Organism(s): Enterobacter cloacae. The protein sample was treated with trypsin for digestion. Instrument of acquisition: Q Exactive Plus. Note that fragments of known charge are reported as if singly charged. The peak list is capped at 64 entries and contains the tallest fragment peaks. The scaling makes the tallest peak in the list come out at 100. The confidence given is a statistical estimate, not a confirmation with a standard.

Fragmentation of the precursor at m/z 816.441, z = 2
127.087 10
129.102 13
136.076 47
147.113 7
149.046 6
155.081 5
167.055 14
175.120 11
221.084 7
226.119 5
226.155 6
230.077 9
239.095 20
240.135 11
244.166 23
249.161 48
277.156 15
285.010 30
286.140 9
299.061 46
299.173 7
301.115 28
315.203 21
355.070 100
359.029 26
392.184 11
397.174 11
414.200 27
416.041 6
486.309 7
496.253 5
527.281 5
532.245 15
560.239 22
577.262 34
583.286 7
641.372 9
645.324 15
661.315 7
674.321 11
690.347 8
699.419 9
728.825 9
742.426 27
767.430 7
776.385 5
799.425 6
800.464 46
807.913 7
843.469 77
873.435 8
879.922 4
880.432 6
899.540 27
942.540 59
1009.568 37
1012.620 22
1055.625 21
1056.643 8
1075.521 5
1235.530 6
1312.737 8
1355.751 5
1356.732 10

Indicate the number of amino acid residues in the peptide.
15 amino acid residues.

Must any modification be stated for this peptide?
Yes. Present: carbamylation on K12.

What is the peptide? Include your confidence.
YIDNALVTGQAK[Carbamyl]APK
Conf.: 0.90

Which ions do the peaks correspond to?
y1-H2O: 129.10
Y immonium: 136.08
y1: 147.11
y2-H2O: 226.16
y2: 244.17
a2: 249.16
b2: 277.16
int(NAL): 299.17
int(DNA): 301.12
y3: 315.20
b3: 392.18
int(IDNA): 414.20
y4: 486.31
b5-NH3: 560.24
b5: 577.26
b6: 690.35
y7: 742.43
y8: 843.47
b8-NH3: 873.44
y9: 942.54
y10: 1055.63
y13: 1355.75

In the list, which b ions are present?
b2, b3, b5 and b6.

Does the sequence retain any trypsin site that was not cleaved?
None.

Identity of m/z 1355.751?
The peak at m/z 1355.751 comes from y13, that is, the last 13 residues (DNALVTGQAKAPK), charge 1+.

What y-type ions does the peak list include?
y1, y2, y3, y4, y7, y8, y9, y10 and y13.